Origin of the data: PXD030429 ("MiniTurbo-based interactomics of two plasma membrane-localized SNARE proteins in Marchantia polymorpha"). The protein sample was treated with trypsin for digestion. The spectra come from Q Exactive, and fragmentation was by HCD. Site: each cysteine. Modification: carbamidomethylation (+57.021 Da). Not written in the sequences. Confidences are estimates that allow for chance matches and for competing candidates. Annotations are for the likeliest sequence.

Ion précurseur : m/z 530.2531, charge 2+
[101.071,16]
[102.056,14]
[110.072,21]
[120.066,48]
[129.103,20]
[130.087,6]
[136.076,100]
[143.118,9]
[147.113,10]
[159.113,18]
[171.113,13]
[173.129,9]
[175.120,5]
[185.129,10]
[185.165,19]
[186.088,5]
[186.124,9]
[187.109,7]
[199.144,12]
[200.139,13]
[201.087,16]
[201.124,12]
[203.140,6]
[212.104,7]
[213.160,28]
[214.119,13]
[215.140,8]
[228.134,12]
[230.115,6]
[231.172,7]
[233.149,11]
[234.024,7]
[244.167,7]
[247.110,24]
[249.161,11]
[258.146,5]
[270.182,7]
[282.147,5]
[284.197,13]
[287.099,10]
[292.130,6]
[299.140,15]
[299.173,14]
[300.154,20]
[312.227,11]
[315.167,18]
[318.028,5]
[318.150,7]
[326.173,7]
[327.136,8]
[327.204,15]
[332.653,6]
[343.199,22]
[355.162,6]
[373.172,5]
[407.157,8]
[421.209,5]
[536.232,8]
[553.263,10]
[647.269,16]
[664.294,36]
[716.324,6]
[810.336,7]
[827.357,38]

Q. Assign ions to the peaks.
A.
- immonium Q, 101.071
- y1-H2O, 102.056
- y1, 120.066
- immonium Y, 136.076
- y2-H2O, 215.140
- y2, 233.149
- b2, 258.146
- b5++, 332.653
- b3-H2O, 355.162
- b3, 373.172
- internal DYQ, 407.157
- b4, 536.232
- b5-NH3, 647.269
- b5, 664.294
- b6-NH3, 810.336
- b6, 827.357

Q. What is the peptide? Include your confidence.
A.
  KEDYQYIT | firm

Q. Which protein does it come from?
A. Lunapark zinc ribbon domain-containing protein (AXG93_3217s1540, A0A176VWK3), residues 338 to 345.